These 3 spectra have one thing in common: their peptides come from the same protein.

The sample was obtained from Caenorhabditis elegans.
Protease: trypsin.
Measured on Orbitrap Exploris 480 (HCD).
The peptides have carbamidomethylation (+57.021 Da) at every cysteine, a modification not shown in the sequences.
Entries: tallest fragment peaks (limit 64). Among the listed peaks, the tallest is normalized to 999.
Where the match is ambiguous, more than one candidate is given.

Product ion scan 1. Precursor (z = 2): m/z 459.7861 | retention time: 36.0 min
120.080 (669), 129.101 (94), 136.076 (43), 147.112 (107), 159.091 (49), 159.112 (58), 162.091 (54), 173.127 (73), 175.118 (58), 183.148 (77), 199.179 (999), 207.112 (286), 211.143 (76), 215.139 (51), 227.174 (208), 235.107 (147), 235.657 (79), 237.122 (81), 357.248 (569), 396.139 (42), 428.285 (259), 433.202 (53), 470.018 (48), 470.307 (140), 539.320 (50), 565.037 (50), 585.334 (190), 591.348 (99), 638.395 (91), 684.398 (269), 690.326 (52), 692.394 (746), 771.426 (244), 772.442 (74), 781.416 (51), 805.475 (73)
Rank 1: LITYAPLK (prob. 0.99)
Fragment assignments:
ion	m/z
a2	199.179
y6	692.394
y3	357.248
internal-YA-CO	207.112
y4	428.285
b2	227.174
internal-YA	235.107
y1	147.112
y5	591.348
y1-H2O	129.101
internal-PL-CO	183.148
internal-PL	211.143
y7	805.475
internal-TYAP	433.202
internal-IT	215.139
immonium Y	136.076

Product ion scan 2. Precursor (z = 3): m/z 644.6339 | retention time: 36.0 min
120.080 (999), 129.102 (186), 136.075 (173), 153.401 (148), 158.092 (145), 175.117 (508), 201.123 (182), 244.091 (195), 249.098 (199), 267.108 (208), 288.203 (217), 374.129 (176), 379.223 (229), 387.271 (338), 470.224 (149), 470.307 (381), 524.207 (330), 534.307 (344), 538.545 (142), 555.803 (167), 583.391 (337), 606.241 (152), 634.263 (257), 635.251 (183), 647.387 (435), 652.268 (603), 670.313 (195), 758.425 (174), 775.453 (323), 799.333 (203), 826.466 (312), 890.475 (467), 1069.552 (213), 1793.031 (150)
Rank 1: EHEQQFNEDQLM(ox)VLR (prob. 0.99)
Fragment assignments:
ion	m/z
immonium F	120.080
b5	652.268
y1	175.117
y7	890.475
y5	647.387
y4-CH4SO	470.307
y4	534.307
y3	387.271
y5-CH4SO	583.391
b4	524.207
y6	775.453
b5-H2O	634.263
y2	288.203
b2	267.108
b6	799.333
b2-H2O	249.098
internal-NE	244.091
y6-NH3	758.425
y1-NH3	158.092

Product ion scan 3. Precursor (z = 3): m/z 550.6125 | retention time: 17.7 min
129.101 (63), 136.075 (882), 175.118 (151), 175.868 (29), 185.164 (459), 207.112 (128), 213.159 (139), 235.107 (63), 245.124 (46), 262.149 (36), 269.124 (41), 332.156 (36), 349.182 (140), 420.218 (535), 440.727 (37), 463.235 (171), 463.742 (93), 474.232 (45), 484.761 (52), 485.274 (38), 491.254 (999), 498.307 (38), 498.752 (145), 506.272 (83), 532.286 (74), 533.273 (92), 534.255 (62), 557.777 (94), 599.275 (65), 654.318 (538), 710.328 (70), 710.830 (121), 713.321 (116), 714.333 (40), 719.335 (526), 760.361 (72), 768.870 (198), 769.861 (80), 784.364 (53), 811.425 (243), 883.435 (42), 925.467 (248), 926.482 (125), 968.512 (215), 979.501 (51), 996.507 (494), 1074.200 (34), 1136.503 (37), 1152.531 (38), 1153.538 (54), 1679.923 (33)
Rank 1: LVERPTDNAYAASSR (prob. 0.99)
Fragment assignments:
ion	m/z
y5	491.254
immonium Y	136.075
y6	654.318
y4	420.218
y13(2+)	719.335
b9	996.507
a2	185.164
b8	925.467
b7	811.425
a9	968.512
y14(2+)	768.870
b8(2+)	463.235
y1	175.118
b9(2+)	498.752
y3	349.182
b2	213.159
internal-AY-CO	207.112
y13-NH3(2+)	710.830
y14-NH3(2+)	760.361
y13-H2O(2+)	710.328
internal-AY	235.107
y11 M+1	1153.538
y2-NH3	245.124
y5-NH3	474.232
y11	1152.531
b4	498.307
y3-NH3	332.156
y2	262.149

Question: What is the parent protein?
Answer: Proteasome activator complex subunit 4 (C14C10.5, Q17971).